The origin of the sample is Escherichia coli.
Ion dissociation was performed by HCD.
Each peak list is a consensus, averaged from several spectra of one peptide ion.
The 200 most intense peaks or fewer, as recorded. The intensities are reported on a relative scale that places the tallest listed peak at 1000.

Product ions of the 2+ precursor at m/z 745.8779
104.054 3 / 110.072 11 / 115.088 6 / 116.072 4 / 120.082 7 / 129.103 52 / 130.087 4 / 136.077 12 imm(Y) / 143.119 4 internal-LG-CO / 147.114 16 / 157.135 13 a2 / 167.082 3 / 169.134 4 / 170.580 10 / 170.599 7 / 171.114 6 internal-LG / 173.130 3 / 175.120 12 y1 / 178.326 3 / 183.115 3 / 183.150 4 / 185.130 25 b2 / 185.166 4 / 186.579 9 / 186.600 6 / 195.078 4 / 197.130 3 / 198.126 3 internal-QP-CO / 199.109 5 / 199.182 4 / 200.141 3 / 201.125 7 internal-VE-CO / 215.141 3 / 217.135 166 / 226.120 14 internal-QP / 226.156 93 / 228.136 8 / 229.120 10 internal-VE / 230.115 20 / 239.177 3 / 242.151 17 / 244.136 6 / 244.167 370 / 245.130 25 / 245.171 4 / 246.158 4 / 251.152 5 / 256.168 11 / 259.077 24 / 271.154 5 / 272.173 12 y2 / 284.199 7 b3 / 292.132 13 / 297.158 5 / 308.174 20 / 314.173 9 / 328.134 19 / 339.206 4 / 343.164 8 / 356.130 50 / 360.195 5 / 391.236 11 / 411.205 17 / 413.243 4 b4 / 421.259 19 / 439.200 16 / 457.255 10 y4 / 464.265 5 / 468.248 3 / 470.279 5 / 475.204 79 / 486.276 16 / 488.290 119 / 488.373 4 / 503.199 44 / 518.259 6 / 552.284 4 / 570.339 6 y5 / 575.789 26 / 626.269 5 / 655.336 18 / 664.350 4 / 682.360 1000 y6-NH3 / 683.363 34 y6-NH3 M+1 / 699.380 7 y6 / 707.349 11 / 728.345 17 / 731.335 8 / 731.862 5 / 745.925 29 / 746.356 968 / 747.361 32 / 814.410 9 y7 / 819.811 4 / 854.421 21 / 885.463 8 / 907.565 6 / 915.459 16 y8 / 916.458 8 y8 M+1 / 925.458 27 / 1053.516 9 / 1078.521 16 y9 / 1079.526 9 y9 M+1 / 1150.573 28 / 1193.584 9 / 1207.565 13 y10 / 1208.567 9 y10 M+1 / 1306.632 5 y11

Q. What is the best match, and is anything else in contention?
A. ALVEYTDELGQPR
Est. probability: 0.99
Other possibilities: nothing close

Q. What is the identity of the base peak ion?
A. m/z: 682.360 | Ion: y6-NH3 | Description: the last 6 residues (ELGQPR), charge 1+ after loss of ammonia

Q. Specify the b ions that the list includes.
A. b2, b3 and b4.

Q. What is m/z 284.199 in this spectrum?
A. The annotation at m/z 284.199 is b3, which stands for the first 3 residues (ALV), charge 1+.